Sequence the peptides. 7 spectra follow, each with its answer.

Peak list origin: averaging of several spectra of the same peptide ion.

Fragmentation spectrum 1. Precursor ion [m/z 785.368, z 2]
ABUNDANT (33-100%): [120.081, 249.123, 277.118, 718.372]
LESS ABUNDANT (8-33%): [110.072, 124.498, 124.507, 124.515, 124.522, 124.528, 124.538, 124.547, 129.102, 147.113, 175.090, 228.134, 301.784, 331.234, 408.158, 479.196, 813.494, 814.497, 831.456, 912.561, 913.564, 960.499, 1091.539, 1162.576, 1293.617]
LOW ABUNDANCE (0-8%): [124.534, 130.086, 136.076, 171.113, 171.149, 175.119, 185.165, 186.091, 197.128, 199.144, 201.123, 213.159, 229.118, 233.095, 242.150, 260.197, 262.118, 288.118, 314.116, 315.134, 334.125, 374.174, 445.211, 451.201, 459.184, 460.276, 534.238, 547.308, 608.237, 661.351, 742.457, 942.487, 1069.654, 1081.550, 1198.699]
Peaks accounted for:
147.113 y_1
260.197 y_2
331.234 y_3
460.276 y_4
547.308 y_5
661.351 y_6
718.372 y_7
831.456 y_8
960.499 y_9
1091.539 y_10
1162.576 y_11
1293.617 y_12
277.118 b_2
408.158 b_3
479.196 b_4
129.102 y_1-H2O
130.086 y_1-NH3
942.487 y_9-H2O
249.123 a_2
451.201 a_4
171.113 internal-LG
288.118 internal-SEA
334.125 internal-MAM
374.174 internal-MEL
445.211 internal-AMEL
120.081 imm. F
Putative peptide: FEMAMELGNSEAIK, confident, 99%
From protein: Uncharacterized HTH-type transcriptional regulator YeiE (yeiE, P0ACR4)
Protein positions: 212-225
Order not fixed by the main ion series: F1-E2

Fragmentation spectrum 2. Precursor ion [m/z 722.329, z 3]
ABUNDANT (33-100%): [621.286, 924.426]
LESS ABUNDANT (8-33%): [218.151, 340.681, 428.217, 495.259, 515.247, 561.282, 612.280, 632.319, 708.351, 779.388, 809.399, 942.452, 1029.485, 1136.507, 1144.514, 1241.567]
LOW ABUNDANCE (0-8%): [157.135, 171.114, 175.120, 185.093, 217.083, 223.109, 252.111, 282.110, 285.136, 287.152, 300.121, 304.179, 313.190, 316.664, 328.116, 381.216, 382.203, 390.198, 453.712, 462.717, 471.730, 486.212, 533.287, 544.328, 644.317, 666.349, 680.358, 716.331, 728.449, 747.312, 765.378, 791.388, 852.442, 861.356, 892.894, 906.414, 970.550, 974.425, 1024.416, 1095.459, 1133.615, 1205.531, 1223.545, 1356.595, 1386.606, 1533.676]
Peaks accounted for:
218.151 y_2
381.216 y_3
495.259 y_4
632.319 y_5
316.664 y_5++
779.388 y_6
390.198 y_6++
942.452 y_7
471.730 y_7++
1029.485 y_8
515.247 y_8++
1144.514 y_9
1241.567 y_10
621.286 y_10++
1356.595 y_11
304.179 b_2
561.282 b_5
708.351 b_6
809.399 b_7
924.426 b_8
462.717 b_8++
1136.507 b_10
1223.545 b_11
612.280 b_11++
1386.606 b_12
1533.676 b_13
892.894 b_15++
974.425 b_16++
287.152 b_2-NH3
791.388 b_7-H2O
906.414 b_8-H2O
453.712 b_8-H2O++
1205.531 b_11-H2O
533.287 a_5
680.358 a_6
716.331 precursor-H2O+++
217.083 internal-TD
252.111 internal-HN
282.110 internal-PDS-H2O
285.136 internal-FH
300.121 internal-PDS
328.116 internal-DPD
486.212 internal-HNYA
747.312 internal-PDSYFH
Putative peptide: FREGAFTDPDSYFHNYAK, confident, 99%
From protein: Pantothenate kinase (coaA, P0A6I3)
Protein positions: 247-264
Order not fixed by the main ion series: F1-R2, E3-A5, A17-K18

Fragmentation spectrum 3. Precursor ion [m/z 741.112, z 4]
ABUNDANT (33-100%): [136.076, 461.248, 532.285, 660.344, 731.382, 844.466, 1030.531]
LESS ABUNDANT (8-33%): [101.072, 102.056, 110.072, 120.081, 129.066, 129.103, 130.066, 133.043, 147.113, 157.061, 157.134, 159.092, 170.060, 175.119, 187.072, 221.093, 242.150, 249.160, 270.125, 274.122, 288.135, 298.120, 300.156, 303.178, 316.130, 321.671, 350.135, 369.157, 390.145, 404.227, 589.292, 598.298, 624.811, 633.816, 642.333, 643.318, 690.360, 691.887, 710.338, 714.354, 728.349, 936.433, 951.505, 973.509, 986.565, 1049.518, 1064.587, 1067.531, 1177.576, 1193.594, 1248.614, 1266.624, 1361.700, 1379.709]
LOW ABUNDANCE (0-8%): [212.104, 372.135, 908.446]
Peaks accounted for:
175.119 y_1
303.178 y_2
404.227 y_3
461.248 y_4
532.285 y_5
660.344 y_6
731.382 y_7
844.466 y_8
973.509 y_9
1030.531 y_10
1193.594 y_11
316.130 b_2
728.349 b_6
1067.531 b_9
598.298 b_10++
1266.624 b_11
633.816 b_11++
1379.709 b_12
690.360 b_12++
642.333 y_6-H2O
643.318 y_6-NH3
321.671 y_6-H2O++
714.354 y_7-NH3
298.120 b_2-H2O
369.157 b_3-H2O
710.338 b_6-H2O
936.433 b_8-H2O
1049.518 b_9-H2O
1177.576 b_10-H2O
589.292 b_10-H2O++
1248.614 b_11-H2O
624.811 b_11-H2O++
1361.700 b_12-H2O
102.056 a_1
288.135 a_2
129.066 internal-AG
187.072 internal-GE
221.093 internal-YG
242.150 internal-LQ
274.122 internal-LC(cam)
300.156 internal-GEL
350.135 internal-YGE
372.135 internal-C(cam)TQ-H2O
390.145 internal-C(cam)TQ
101.072 imm. Q
133.043 imm. C(cam)
136.076 imm. Y
159.092 imm. W
Putative peptide: EWAANRPELQALC(cam)TQYGELAQAGTQR, confident, 99%
From protein: Bifunctional protein PutA (putA, P09546)
Protein positions: 1148-1173
Order not fixed by the main ion series: E1-W2, A3-R6, P7-L9, C13-Q15

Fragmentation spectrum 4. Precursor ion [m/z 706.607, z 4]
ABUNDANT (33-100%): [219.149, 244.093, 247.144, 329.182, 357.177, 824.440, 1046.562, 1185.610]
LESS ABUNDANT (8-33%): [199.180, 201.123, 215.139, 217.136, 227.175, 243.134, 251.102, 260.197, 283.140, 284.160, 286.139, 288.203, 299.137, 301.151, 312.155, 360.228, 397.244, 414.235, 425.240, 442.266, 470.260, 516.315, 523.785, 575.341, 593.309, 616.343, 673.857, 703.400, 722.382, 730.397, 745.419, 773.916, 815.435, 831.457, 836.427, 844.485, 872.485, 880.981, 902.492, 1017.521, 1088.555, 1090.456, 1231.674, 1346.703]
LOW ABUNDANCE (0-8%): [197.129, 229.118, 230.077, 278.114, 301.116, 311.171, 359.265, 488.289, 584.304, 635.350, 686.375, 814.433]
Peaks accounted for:
260.197 y_2
359.265 y_3
575.341 y_5
703.400 y_6
831.457 y_7
902.492 y_8
1017.521 y_9
1088.555 y_10
1185.610 y_11
593.309 y_11++
247.144 b_2
360.228 b_3
686.375 y_6-NH3
814.433 y_7-NH3
584.304 y_11-H2O++
872.485 b_9-H2O
219.149 a_2
286.139 internal-VAD
301.116 internal-NDA
329.182 internal-GATV
Putative peptide: FVLLTSGATVADYNDAPADAQQSEVLK, probable, 90%
From protein: Isoleucine--tRNA ligase (ileS, P00956)
Protein positions: 861-887
Order not fixed by the main ion series: F1-V2, L4-A16, S23-E24, L26-K27

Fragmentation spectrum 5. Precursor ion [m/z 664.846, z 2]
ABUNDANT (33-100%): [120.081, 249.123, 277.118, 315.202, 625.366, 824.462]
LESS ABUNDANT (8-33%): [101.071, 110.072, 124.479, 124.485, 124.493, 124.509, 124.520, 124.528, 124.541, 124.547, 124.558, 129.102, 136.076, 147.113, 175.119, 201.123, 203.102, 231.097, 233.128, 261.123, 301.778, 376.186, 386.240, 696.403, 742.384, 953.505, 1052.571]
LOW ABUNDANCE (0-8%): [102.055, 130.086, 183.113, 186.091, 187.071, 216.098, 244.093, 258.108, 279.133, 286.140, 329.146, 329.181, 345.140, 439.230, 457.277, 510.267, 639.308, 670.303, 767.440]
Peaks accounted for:
147.113 y_1
315.202 y_3
386.240 y_4
457.277 y_5
625.366 y_7
696.403 y_8
767.440 y_9
824.462 y_10
953.505 y_11
1052.571 y_12
277.118 b_2
376.186 b_3
129.102 y_1-H2O
130.086 y_1-NH3
201.123 y_2-NH3
249.123 a_2
187.071 internal-EG
258.108 internal-EGA
286.140 internal-VEG
329.146 internal-EGAA
102.055 imm. E
120.081 imm. F
Putative peptide: FEVEGAAPAAAPAK, confident, 99%
From protein: Dihydrolipoyllysine-residue acetyltransferase component of pyruvate dehydrogenase complex (aceF, P06959)
Protein positions: 278-291
Order not fixed by the main ion series: F1-E2, P8-A9, P12-A13

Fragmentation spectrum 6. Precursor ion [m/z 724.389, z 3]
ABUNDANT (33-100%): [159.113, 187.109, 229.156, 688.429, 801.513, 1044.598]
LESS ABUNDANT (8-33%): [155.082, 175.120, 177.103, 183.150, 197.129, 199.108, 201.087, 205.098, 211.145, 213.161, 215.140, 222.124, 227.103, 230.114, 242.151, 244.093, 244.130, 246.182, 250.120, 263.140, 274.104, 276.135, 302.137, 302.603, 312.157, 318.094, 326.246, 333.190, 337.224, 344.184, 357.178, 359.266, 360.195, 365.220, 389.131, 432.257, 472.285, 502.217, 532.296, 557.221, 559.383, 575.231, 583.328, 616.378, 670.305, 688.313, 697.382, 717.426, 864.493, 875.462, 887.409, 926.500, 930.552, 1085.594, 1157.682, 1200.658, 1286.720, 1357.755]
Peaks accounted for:
175.120 y_1
333.190 y_3
432.257 y_4
616.378 y_6
717.426 y_7
864.493 y_8
205.098 b_2
276.135 b_3
177.103 a_2
Putative peptide: GFAITTGIGVATSMFTAIVGTR, probable, 90%
From protein: Protein translocase subunit SecD (secD, P0AG90)
Protein positions: 577-598
Order not fixed by the main ion series: G1-F2, I4-M14, A17-I18, G20-T21

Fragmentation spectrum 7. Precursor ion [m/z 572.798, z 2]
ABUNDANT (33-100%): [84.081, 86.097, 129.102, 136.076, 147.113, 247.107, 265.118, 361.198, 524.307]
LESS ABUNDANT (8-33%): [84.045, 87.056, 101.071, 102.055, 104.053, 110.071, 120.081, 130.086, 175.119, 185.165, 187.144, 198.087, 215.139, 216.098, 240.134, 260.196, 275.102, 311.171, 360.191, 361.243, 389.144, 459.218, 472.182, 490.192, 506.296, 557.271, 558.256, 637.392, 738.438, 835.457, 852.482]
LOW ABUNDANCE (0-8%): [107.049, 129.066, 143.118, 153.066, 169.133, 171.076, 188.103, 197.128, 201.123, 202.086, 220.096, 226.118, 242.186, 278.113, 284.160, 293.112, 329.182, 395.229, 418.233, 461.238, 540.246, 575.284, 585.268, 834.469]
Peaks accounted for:
147.113 y_1
260.196 y_2
361.243 y_3
524.307 y_4
637.392 y_5
738.438 y_6
852.482 y_7
293.112 b_2
129.102 y_1-H2O
130.086 y_1-NH3
242.186 y_2-H2O
506.296 y_4-H2O
834.469 y_7-H2O
835.457 y_7-NH3
418.233 y_7-NH3++
275.102 b_2-H2O
389.144 b_3-H2O
490.192 b_4-H2O
102.055 a_1
265.118 a_2
187.144 internal-TI-CO
188.103 internal-NT-CO
197.128 internal-TI-H2O
198.087 internal-NT-H2O
215.139 internal-TI
216.098 internal-NT
278.113 internal-YN
311.171 internal-NTI-H2O
329.182 internal-NTI
84.045 imm. E-H2O
84.081 imm. K-NH3
86.097 imm. L/I
87.056 imm. N
136.076 imm. Y
Putative peptide: EYNTIYTIK, confident, 99%
From protein: Lipopolysaccharide 1,2-glucosyltransferase (waaJ, P27129)
Protein positions: 233-241
Order not fixed by the main ion series: E1-Y2

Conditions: Sampled organism(s): Escherichia coli. The fragmentation method was HCD.